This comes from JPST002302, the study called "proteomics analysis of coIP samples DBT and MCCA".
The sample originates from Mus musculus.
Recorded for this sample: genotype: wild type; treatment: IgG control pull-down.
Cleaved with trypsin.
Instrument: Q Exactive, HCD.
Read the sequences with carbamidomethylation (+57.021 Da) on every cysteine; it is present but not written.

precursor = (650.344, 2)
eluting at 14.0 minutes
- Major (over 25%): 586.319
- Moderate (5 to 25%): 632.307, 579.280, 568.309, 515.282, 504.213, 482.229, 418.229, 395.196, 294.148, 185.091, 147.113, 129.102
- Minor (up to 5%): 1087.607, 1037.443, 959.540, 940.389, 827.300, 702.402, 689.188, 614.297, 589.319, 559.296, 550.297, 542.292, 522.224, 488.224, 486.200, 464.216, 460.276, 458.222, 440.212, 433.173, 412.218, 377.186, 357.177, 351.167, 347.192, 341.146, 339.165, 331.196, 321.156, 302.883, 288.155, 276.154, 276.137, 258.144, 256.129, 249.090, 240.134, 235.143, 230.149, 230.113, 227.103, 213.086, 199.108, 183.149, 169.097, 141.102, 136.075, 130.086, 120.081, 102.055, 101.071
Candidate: [+26.0157]-DAQEKLELAEK, probability 0.40
Observed mass: 1298.673 Da
Ions assigned: 147.11 (y1) | 276.15 (y2) | 347.19 (y3) | 460.28 (y4) | 589.32 (y5) | 702.40 (y6) | 959.54 (y8) | 1087.61 (y9) | 213.09 (b2) | 341.15 (b3) | 129.10 (y1-H2O) | 130.09 (y1-NH3) | 258.14 (y2-H2O) | 185.09 (a2) | 101.07 (imm(Q)) | 102.06 (imm(E))